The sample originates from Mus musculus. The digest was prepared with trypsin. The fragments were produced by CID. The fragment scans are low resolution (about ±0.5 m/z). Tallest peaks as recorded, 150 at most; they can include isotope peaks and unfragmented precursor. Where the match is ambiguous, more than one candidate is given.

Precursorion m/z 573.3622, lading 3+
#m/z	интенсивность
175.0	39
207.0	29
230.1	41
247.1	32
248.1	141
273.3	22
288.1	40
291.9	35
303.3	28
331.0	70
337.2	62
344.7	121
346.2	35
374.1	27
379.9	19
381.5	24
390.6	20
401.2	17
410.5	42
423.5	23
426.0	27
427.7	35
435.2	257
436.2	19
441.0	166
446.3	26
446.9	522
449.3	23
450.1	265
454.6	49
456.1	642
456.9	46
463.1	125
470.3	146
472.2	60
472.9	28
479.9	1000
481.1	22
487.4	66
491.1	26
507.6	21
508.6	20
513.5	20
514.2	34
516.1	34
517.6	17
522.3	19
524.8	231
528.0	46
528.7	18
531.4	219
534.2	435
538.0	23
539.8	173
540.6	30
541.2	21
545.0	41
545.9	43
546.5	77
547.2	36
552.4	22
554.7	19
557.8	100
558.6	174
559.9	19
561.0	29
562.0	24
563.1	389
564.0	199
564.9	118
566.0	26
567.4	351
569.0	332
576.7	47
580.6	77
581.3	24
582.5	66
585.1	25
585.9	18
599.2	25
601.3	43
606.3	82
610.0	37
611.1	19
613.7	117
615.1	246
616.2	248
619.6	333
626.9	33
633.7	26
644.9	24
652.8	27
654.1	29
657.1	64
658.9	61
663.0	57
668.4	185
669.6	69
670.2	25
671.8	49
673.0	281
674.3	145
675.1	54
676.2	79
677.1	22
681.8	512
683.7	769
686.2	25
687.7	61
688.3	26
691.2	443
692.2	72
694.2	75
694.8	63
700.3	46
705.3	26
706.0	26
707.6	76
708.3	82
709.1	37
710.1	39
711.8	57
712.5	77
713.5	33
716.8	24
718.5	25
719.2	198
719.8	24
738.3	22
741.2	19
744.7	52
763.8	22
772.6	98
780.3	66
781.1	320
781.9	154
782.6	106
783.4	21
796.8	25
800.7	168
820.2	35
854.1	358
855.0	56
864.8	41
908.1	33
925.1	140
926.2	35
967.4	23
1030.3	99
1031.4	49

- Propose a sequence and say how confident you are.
  1. (+229.16)-TK(+229.16)PLYVALAQR | very strong, 99%

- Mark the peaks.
  - y1, 175.0
- y4, 487.4
- b2^2+, 344.7
- b4^2+, 450.1
- b5^2+, 531.4
- b7^2+, 616.2
- b8^2+, 673.0
- b9^2+, 708.3
- b10^2+, 772.6
- y4-NH3, 470.3
- parent-H2O^3+, 567.4

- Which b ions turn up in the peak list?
  b2, b4, b5, b7, b8, b9 and b10.

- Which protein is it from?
  Polyadenylate-binding protein 1 (Pabpc1, P29341), residues 360 to 370; the same sequence is also encoded elsewhere (other genes: 4).

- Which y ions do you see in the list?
  y1 and y4.

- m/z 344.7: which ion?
  At m/z 344.7 the ion is b2^2+, which denotes the first 2 residues (TK), charge 2+.